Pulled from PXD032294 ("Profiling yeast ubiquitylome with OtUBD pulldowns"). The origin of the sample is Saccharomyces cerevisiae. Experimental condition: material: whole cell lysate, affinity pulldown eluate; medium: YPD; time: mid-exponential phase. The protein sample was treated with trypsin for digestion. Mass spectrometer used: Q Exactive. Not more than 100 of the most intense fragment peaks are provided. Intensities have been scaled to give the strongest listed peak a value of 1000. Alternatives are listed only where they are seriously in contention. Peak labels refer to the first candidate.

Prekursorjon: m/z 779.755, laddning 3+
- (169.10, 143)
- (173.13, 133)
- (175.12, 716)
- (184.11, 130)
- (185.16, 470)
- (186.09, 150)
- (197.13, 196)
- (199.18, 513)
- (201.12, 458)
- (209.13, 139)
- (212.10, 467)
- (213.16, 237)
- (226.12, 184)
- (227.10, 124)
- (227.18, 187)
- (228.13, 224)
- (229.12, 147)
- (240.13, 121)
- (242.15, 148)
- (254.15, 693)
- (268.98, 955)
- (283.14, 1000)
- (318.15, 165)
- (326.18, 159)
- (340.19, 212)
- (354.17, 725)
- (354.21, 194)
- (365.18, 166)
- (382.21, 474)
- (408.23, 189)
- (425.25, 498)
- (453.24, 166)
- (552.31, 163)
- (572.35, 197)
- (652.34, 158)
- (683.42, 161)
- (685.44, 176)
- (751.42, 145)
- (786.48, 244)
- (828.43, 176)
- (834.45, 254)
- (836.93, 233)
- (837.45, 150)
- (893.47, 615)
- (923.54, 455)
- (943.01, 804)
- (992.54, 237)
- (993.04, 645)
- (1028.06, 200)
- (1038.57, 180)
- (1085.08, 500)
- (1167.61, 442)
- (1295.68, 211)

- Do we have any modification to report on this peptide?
  Modifications to report: none.

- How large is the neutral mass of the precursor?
  Take the m/z, subtract 1.00728, multiply what remains by 3, and you get 2336.243 Da.

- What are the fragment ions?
  y1	175.12
y5	572.35
y6	685.44
y7	786.48
y8	923.54
y9	1038.57
y10	1167.61
y14++	836.93
y15++	893.47
y16++	943.01
y17++	992.54
y18++	1028.06
y19++	1085.08
b2	169.10
b3	283.14
b4	354.17
b5	453.24
b6	552.31
y14-NH3++	828.43
a4	326.18
a5	425.25
internal PN-CO	184.11
internal VI-CO	185.16
internal NA	186.09
internal LI-CO	199.18
internal PN	212.10
internal VI	213.16
internal LI	227.18
internal NL	228.13
internal PNAV	382.21

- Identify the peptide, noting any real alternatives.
  APNAVVITFEKEDHTLGNLIR
Confidence in the match: 0.99

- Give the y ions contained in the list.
  y1, y5, y6, y7, y8, y9, y10, y14, y15, y16, y17, y18 and y19.

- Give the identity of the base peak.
  m/z 283.14 is identified as b3, representing the first 3 residues (APN), charge 1+.

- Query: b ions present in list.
  b2, b3, b4, b5 and b6.

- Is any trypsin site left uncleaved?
  The enzyme failed to cut after K11, giving a count of 1.